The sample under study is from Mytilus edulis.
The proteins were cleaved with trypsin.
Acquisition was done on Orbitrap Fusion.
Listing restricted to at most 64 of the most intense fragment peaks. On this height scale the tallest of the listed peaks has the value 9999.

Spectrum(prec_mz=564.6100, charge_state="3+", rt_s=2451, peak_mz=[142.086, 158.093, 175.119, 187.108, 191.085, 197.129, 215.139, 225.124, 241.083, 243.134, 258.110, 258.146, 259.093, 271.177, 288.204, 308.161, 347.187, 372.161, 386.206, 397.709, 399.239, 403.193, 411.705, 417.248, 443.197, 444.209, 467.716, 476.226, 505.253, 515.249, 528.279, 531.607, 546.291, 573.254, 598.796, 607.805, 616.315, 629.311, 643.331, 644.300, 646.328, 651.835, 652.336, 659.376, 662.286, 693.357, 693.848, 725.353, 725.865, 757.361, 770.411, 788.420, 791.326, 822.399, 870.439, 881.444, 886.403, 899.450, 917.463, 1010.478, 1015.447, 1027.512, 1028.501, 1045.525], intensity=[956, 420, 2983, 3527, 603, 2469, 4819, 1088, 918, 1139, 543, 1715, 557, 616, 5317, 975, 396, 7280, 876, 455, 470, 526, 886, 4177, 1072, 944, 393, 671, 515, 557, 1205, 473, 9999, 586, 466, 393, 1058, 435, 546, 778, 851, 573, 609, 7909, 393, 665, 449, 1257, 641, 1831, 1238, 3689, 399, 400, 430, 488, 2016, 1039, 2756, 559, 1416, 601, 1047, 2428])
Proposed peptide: ELM(+15.99)AK(+58.01)QEELEEIR (75%) / none of these (25%)
Marked peaks: 546.291 -> y(4) | 659.376 -> y(5) | 372.161 -> b(3)-18 | 288.204 -> y(2) | 215.139 -> a(2) | 417.248 -> y(3) | 788.420 -> y(6) | 175.119 -> y(1) | 917.463 -> y(7) | 1045.525 -> y(8) | 886.403 -> b(7)-18 | 757.361 -> b(6)-18 | 258.146 -> int(AK(+58.01)) | 1015.447 -> b(8)-18 | 725.353 -> y(11)^2 | 770.411 -> y(6)-18 | 528.279 -> y(4)-18 | 243.134 -> b(2) | 225.124 -> b(2)-18 | 443.197 -> b(4)-18 | 616.315 -> y(9)^2 | 1028.501 -> y(8)-17 | 899.450 -> y(7)-18 | 444.209 -> int(K(+58.01)QE) | 241.083 -> int(EE-18) | 386.206 -> int(AK(+58.01)Q) | 693.357 -> y(11)-64^2 | 271.177 -> y(2)-17 | 652.336 -> y(10)^2 iso1 | 1027.512 -> y(8)-18 | 573.254 -> int(K(+58.01)QEE) | 651.835 -> y(10)^2 | 259.093 -> int(EE) | 515.249 -> int(AK(+58.01)QE) | 258.110 -> int(QE) | 399.239 -> y(3)-18 | 158.093 -> y(1)-17 | 607.805 -> y(9)-17^2